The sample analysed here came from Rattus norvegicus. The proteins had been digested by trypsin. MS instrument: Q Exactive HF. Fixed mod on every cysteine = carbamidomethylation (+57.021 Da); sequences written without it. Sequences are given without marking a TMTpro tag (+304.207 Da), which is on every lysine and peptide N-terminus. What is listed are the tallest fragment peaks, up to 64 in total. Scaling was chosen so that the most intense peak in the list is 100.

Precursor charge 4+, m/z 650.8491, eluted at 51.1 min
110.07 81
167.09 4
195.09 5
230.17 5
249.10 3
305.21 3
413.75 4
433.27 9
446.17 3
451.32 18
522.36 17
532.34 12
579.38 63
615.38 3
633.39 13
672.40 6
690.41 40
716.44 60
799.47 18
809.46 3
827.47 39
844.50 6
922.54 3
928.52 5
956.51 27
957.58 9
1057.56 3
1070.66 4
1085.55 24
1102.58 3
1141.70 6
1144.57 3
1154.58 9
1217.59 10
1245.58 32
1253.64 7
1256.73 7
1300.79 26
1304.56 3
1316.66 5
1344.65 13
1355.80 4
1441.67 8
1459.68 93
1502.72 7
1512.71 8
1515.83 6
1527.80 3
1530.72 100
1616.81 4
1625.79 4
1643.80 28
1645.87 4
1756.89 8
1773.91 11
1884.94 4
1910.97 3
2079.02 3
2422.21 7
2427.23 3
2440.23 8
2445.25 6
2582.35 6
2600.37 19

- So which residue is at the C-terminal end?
  Lysine, K.

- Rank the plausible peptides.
  GAVTGHEECVDALLQHGAK
Assignment confidence: almost certain, 99%

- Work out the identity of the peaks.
  110.07: imm. H | 167.09: GH-CO internal | 195.09: GH internal | 305.21: whole tag | 433.27: b(2) | 446.17: CVDA internal | 451.32: y(1) | 522.36: y(2) | 532.34: b(3) | 579.38: y(3) | 615.38: b(4)-H2O | 633.39: b(4) | 672.40: b(5)-H2O | 690.41: b(5) | 716.44: y(4) | 799.47: a(6) | 809.46: b(6)-H2O | 827.47: b(6) | 844.50: y(5) | 928.52: a(7) | 956.51: b(7) | 957.58: y(6) | 1057.56: a(8) | 1070.66: y(7) | 1085.55: b(8) | 1141.70: y(8) | 1217.59: a(9) | 1245.58: b(9) | 1256.73: y(9) | 1316.66: a(10) | 1344.65: b(10) | 1355.80: y(10) | 1441.67: b(11)-H2O | 1459.68: b(11) | 1502.72: a(12) | 1512.71: b(12)-H2O | 1515.83: y(11) | 1530.72: b(12) | 1625.79: b(13)-H2O | 1643.80: b(13) | 1756.89: b(14) | 1773.91: y(13) | 1884.94: b(15) | 1910.97: y(14) | 2079.02: b(17) | 2600.37: p

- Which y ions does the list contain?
  y1, y2, y3, y4, y5, y6, y7, y8, y9, y10, y11, y13 and y14.

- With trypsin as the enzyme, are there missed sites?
  Zero missed sites.

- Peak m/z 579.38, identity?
  The annotation at m/z 579.38 is y(3), which stands for the last 3 residues (GAK), charge 1+.

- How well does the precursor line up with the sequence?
  Calculated m/z: 650.8491; error: 0.0 ppm.